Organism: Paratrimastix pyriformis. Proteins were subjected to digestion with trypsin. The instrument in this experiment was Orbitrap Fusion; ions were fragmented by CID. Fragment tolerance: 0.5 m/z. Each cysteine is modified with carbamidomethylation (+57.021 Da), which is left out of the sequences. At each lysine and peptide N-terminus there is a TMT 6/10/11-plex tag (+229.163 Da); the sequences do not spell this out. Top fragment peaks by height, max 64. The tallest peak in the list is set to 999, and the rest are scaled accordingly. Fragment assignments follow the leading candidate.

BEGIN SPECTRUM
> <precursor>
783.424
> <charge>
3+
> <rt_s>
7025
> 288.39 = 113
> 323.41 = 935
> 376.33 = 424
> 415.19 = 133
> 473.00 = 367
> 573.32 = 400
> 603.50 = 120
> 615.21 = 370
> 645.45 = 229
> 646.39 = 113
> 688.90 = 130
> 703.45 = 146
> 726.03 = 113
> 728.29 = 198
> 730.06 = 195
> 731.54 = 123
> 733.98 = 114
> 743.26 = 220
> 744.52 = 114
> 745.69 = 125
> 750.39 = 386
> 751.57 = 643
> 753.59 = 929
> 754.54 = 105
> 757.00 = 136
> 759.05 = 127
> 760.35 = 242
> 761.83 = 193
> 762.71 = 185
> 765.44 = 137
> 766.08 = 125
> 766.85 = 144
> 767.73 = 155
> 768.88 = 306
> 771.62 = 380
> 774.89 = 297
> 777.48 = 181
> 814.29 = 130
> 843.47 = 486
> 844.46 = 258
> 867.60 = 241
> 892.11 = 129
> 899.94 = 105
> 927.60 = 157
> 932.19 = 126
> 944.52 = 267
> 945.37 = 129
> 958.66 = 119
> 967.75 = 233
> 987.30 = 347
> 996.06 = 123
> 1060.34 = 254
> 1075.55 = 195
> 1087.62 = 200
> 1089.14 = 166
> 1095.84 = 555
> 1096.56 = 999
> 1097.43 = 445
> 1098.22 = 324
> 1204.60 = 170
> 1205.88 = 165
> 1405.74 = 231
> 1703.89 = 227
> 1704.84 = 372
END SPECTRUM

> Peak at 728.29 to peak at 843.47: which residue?
Taking the difference yields 115.18, in agreement with aspartate (D), residue mass 115.03.

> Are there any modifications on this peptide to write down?
No, none to report.

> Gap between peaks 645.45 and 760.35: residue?
gap=114.90; residue=aspartate (D); residue mass=115.03

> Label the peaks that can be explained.
376.33 (y1 +K), 645.45 (y3 +LR), 323.41 (y3 2+), 760.35 (y4 +D), 573.32 (y8 2+), 753.59 (y11 2+ +TME), 867.60 (y13 2+ +ID), 932.19 (y14 2+ +E), 967.75 (y15 2+ +A), 415.19 (b2 +GQ), 615.21 (b4 +AE), 728.29 (b5 +I), 843.47 (b6 +D), 1075.55 (b8 +TM), 1204.60 (b9 +E), 1703.89 (b14), 987.30 (b16 2+ +LR), 744.52 (y11-H2O 2+), 958.66 (y15-H2O 2+), 750.39 (b12-H2O 2+), 899.94 (b15-H2O 2+), 473.00 (y6 2+ or b7 2+), 944.52 (y6 or b7), 777.48 (prec-H2O 3+), 646.39 (y3 isotope), 844.46 (b6 isotope)

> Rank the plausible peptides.
* GQAEIDTMEAEIADLRK (0.99)

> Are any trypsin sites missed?
1 missed, following R16.

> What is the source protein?
Cilia- and flagella-associated protein 263 (PAPYR_10045, A0ABQ8UE12), residues 95 to 111.